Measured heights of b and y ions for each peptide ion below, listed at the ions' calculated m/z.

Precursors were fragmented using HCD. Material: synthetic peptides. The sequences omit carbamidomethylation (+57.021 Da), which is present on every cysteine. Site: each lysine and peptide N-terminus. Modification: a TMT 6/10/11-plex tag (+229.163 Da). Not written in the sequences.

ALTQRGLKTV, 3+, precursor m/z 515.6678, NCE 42
(515.34 100.0) (b3)
(414.29 94.4) (b2)
(301.21 81.1) (b1)
(576.39 48.9) (y3)
(746.50 45.6) (y5)
(400.25 33.3) (b5^2+)
(622.90 24.4) (y9^2+)
(643.40 24.4) (b4)
(219.13 21.1) (y2)
(689.48 12.2) (y4)
(566.36 11.1) (y8^2+)
(428.76 6.7) (b6^2+)
(969.60 6.7) (b7)
(118.09 5.6) (y1)
(451.80 5.6) (y6^2+)
(485.31 5.6) (b7^2+)

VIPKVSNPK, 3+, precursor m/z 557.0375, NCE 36
(614.39 100.0) (y7^2+)
(442.32 51.0) (b2)
(473.33 50.0) (y2)
(329.24 49.0) (b1)
(376.28 48.0) (y1)
(670.94 42.0) (y8^2+)
(598.89 34.0) (b7^2+)
(674.40 22.0) (y4)
(448.82 13.0) (b4^2+)
(498.35 11.0) (b5^2+)
(541.87 11.0) (b6^2+)
(587.37 11.0) (y3)
(773.47 8.0) (y5)
(1196.78 5.0) (b7)
(1227.78 5.0) (y7)
(565.87 3.0) (y6^2+)

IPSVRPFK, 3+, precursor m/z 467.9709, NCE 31
(530.33 100.0) (y7^2+)
(620.40 72.0) (y3)
(391.76 68.0) (b5^2+)
(343.25 52.0) (b1)
(310.70 25.0) (y3^2+)
(523.34 25.0) (y2)
(527.34 24.0) (b3)
(376.28 20.0) (y1)
(626.41 10.0) (b4)
(513.82 4.0) (b7^2+)
(438.29 3.0) (y5^2+)
(1059.65 3.0) (y7)
(388.75 2.0) (y4^2+)
(481.80 1.0) (y6^2+)

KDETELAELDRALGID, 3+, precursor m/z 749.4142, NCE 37
(531.30 100.0) (b5^2+)
(351.73 87.0) (b2^2+)
(587.84 47.0) (b6^2+)
(687.88 47.0) (b8^2+)
(623.36 39.0) (b7^2+)
(644.37 38.0) (y6)
(416.25 35.0) (b3^2+)
(801.93 25.0) (b10^2+)
(1072.56 24.0) (y10)
(466.78 20.0) (b4^2+)
(872.48 18.0) (y8)
(1001.53 18.0) (y9)
(1000.56 14.0) (b14^2+)
(1185.65 13.0) (y11)
(744.42 11.0) (b9^2+)
(759.40 7.0) (y7)
(294.22 6.0) (b1^2+)
(702.46 6.0) (b2)
(1061.59 6.0) (b5)
(247.13 5.0) (y2)
(1544.78 5.0) (y14)
(879.99 4.0) (b11^2+)
(1314.69 4.0) (y12)
(1415.74 4.0) (y13)
(915.50 3.0) (b12^2+)
(972.05 3.0) (b13^2+)
(134.04 2.0) (y1)
(304.15 2.0) (y3)
(587.43 2.0) (b1)
(831.50 2.0) (b3)
(932.55 2.0) (b4)
(1174.67 2.0) (b6)
(1245.71 2.0) (b7)
(1659.81 2.0) (y15)
(1374.75 1.0) (b8)

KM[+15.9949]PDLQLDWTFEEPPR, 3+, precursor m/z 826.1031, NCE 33
(369.22 100.0) (y3)
(473.78 53.3) (b4^2+)
(708.40 46.7) (b8^2+)
(594.35 32.2) (b6^2+)
(1061.51 28.9) (y8)
(875.43 22.2) (y7)
(774.38 20.0) (y6)
(1176.53 17.8) (y9)
(498.27 14.4) (y4)
(175.12 12.2) (y1)
(530.32 11.1) (b5^2+)
(650.89 11.1) (b7^2+)
(627.31 10.0) (y5)
(801.44 10.0) (b9^2+)
(851.97 10.0) (b10^2+)
(1289.62 10.0) (y10)
(1530.76 8.9) (y12)
(367.74 7.8) (b2^2+)
(587.43 7.8) (b1)
(294.22 6.7) (b1^2+)
(1054.54 6.7) (b13^2+)
(990.02 5.6) (b12^2+)
(1417.67 4.4) (y11)
(272.17 3.3) (y2)
(734.46 2.2) (b2)
(925.50 2.2) (b11^2+)
(946.54 2.2) (b4)
(1059.63 1.1) (b5)
(1415.80 1.1) (b8)
(1742.84 1.1) (y14)